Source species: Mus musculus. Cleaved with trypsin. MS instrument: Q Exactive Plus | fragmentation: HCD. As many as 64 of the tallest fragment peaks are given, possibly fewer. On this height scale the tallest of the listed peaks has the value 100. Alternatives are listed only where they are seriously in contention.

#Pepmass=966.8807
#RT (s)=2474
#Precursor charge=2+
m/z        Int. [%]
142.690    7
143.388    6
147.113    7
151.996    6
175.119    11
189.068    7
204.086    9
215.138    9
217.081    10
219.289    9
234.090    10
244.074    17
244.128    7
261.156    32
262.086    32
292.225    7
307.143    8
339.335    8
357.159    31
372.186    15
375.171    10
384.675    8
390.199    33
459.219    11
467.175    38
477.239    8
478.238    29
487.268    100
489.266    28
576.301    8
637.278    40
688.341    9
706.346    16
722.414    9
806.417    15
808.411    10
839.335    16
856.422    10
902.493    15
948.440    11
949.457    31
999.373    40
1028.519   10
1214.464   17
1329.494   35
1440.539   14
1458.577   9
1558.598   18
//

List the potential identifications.
C[+57.0215]TLTQDSQC[+57.0215]SDGLC[+57.0215]C[+57.0215]K
Confidence in the match: high, 99%
Also possible: none in contention

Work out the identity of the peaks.
y8 999.37
y5 637.28
y3 467.18
y11 1329.49
b2 262.09
b3-H2O 357.16
y13 1558.60
b2-H2O 244.07
y10 1214.46
y7 839.34
y12-NH3 1440.54
b3 375.17
a2 234.09
y2 307.14
y1 147.11

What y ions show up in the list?
y1, y2, y3, y5, y7, y8, y10, y11 and y13.